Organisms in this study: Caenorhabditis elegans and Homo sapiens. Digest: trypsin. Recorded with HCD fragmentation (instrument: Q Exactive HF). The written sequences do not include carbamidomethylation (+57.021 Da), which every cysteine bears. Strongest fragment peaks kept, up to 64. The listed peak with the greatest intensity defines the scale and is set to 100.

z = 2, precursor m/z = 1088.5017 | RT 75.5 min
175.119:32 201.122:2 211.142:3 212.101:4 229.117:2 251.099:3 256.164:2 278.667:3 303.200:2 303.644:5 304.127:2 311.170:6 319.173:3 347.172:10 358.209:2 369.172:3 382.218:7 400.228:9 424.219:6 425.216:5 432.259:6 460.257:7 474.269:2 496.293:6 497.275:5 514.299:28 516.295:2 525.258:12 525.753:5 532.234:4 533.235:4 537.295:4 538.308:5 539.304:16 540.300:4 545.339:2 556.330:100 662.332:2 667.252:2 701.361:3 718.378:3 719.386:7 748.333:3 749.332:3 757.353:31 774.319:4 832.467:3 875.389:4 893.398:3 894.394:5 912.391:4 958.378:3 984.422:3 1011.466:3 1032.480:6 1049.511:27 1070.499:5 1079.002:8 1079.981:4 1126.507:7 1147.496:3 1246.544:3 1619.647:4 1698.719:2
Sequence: AAFGISDSYVDGSSFDPQRR isolated at M+1 (toss-up)
Observed mass: 2174.989 Da (M+1 peak)
Explained peaks:
- 175.119: y1
- 556.330: y4
- 1049.511: y9
- 757.353: y13^2
- 347.172: b4
- 460.257: b5
- 749.332: b8
- 1011.466: b10
- 1126.507: b11
- 539.304: y4-17
- 1032.480: y9-17
- 1147.496: y10-17
- 894.394: b9-18
- 1698.719: b17-18
- 319.173: a4
- 432.259: a5
- 1079.002: precursor-18^2
- 201.122: int(IS)
- 382.218: int(PQR)